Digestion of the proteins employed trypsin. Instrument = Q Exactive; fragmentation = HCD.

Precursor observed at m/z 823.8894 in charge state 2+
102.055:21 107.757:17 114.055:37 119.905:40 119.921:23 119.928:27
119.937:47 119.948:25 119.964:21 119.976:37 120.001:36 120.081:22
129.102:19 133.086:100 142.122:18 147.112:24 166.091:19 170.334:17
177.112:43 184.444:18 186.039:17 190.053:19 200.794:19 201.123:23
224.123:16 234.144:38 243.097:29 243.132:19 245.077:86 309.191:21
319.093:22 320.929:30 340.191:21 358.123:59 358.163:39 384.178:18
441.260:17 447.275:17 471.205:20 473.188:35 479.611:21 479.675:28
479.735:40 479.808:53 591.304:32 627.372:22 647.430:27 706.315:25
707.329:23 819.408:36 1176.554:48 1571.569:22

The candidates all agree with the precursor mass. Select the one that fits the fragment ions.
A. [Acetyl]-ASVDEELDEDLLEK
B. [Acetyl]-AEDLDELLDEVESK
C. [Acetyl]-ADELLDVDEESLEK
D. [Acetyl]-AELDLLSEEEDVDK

Option: B; peptide: [Acetyl]-AEDLDELLDEVESK. b and y ions with a match: 2 for A, 10 for B, 5 for C and 5 for D.

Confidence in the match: very strong, 99%
Peaks accounted for:
mz,ion
102.055,E immonium
114.055,b1
129.102,y1-H2O
147.112,y1
234.144,y2
243.097,b2
358.123,b3
358.163,internal EDL
471.205,b4
473.188,internal EDLD
591.304,y5
706.315,y6
819.408,y7
1176.554,y10